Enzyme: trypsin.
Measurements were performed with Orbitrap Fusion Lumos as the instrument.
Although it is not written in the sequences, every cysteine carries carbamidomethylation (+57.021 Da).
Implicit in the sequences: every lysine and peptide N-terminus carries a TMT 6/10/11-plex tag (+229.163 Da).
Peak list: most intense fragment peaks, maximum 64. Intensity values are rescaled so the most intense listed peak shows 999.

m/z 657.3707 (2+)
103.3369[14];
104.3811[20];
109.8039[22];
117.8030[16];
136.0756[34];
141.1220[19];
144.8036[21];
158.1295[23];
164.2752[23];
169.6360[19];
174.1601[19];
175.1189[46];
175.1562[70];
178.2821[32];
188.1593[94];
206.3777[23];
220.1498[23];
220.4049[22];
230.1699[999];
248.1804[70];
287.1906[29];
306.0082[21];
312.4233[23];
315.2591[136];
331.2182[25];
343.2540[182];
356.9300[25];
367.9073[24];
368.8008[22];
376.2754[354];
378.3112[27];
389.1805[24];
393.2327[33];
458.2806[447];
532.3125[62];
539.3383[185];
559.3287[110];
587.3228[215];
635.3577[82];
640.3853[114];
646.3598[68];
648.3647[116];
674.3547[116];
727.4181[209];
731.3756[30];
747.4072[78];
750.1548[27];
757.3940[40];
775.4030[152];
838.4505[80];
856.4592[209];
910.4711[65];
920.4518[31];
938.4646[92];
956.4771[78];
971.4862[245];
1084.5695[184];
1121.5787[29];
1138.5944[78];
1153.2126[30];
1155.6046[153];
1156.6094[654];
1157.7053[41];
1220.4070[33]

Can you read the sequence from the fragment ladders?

For the precursor at m/z 657.3707 in charge state 2+, the neutral mass is 1312.727 Da.

y series, C-terminal end first, starting from the mass of water plus a proton (19.018):
y1 376.2754: +357.2576 = K(+229.16)
y2 539.3383: +163.0629 = Y
y3 640.3853: +101.0470 = T
y4 727.4181: +87.0328 = S
y5 856.4592: +129.0411 = E
y6 971.4862: +115.0270 = D
Delta mass, final y ion to intact peptide (MH+): 342.25 = L/I with the terminal +229.16

b series (read from the N-terminus; start 1.007, a proton):
b1 343.2540: +342.2467 = L/I with the terminal +229.16
b2 458.2806: +115.0266 = D
b3 587.3228: +129.0422 = E
b4 674.3547: +87.0319 = S
b5 775.4030: +101.0483 = T
b6 938.4646: +163.0616 = Y
Step from the final b ion to the whole peptide (MH+ - H2O): 357.26 = K(+229.16)

The peptide comes out as LDESTYK, calculated mass 1312.728 Da. Note that the steps do not separate L from I.

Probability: 0.99
Ions assigned: 136.08 [Imm-Y], 230.17 [whole tag], 315.26 [a1], 343.25 [b1], 376.28 [y1], 458.28 [b2], 539.34 [y2], 559.33 [a3], 587.32 [b3], 640.39 [y3], 646.36 [a4], 648.36 [prec-H2O++], 674.35 [b4], 727.42 [y4], 747.41 [a5], 757.39 [b5-H2O], 775.40 [b5], 838.45 [y5-H2O], 856.46 [y5], 910.47 [a6], 920.45 [b6-H2O], 938.46 [b6], 971.49 [y6]